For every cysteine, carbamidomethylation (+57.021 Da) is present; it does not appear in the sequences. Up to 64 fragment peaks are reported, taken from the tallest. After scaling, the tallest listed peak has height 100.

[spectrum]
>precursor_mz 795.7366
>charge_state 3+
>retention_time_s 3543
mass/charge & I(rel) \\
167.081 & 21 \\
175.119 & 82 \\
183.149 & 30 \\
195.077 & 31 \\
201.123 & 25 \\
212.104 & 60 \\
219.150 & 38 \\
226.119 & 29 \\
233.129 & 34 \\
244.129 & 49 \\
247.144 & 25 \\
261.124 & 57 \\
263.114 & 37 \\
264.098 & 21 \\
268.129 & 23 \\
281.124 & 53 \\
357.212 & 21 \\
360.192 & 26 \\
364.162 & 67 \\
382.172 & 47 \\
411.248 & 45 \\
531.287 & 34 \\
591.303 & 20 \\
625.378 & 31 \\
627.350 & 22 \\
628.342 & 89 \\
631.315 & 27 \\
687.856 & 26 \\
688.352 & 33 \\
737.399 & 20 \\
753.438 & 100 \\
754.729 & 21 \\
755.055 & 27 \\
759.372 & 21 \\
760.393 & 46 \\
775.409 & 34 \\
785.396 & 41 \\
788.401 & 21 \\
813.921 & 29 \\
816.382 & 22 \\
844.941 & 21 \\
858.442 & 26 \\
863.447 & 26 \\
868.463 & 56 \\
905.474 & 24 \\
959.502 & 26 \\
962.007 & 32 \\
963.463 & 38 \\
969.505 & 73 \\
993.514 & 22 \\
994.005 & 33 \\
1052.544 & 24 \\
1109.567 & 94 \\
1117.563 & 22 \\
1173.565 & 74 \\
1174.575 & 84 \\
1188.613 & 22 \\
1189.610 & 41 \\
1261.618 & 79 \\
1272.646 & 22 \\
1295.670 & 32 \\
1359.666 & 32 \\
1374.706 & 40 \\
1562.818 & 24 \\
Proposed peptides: {"NPSTPYVGPISVGM(+15.99)TDGATIHVR": 0.99}
Mass error: +3.6 ppm | Share of listed intensity explained: 51% | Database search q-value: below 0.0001 | From protein: Galectin (DPMN_130760, A0A9D4H5P5) | Organism: Dreissena polymorpha | Neutral mass: 2384.188 Da | Order taken from the database: N1-P2, S3-T4, P5-Y6, P9-I10, G13-M14, G17-A18, T19-I20, H21-V22
Labelled peaks: y7 (753.44), y11-CH4SO (1109.57), y11+i (1174.58), y1 (175.12), y11 (1173.57), y9 (969.51), b2 (212.10), y8 (868.46), b3-H2O (281.12), internal SVG (244.13), b4-H2O (382.17), y3 (411.25), y15^2 (785.40), y13 (1359.67), y13-CH4SO (1295.67), b2-NH3 (195.08), y5 (625.38), y16^2 (813.92), internal SVG-H2O (226.12), y17^2 (863.45), internal PYV (360.19), y10-CH4SO (1052.54), b8 (816.38), internal PYVGPI (627.35), y12 (1272.65), y19^2 (993.51), internal ISVG (357.21), b7 (759.37)

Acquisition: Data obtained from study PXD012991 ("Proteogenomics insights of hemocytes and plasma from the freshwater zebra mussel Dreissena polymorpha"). The sample comes from Dreissena polymorpha. Proteolytic enzyme: trypsin. Instrument for these spectra: Q Exactive.